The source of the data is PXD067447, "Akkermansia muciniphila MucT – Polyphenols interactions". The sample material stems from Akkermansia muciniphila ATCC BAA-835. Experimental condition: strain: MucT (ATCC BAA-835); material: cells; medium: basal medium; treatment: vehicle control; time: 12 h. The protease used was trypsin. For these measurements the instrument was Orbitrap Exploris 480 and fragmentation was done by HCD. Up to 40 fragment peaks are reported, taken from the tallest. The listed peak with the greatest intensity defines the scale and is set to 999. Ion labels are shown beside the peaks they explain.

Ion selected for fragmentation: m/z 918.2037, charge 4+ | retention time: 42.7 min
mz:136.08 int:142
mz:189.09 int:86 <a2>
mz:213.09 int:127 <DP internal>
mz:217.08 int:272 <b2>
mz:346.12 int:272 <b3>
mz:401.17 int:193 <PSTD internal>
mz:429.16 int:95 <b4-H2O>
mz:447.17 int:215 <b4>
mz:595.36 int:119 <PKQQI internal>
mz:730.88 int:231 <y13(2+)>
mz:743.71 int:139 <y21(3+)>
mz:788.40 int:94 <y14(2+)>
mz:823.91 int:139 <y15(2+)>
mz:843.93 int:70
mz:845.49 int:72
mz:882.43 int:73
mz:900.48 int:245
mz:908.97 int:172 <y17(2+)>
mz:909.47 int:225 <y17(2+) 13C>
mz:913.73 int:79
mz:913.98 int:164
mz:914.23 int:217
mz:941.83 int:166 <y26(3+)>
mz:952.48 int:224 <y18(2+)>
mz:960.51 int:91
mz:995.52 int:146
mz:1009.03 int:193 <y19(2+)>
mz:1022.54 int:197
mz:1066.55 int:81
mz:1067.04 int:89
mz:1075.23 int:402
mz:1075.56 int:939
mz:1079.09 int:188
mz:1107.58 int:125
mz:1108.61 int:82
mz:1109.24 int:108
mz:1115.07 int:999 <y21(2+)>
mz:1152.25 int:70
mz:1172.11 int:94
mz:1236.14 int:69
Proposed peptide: TDETPSTDPKQQIPDLSGLADFQFGPAWARPGAR [good, 90%]
Mods: none
Calculated mass: 3668.7859 Da
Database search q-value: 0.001
Observed mass: 3668.786 Da
Termini: one end was not made by the enzyme
Order not fixed by the main ion series: T1-D2, P5-D8, P9-I13, P14-D15, G18-L19, F22-R34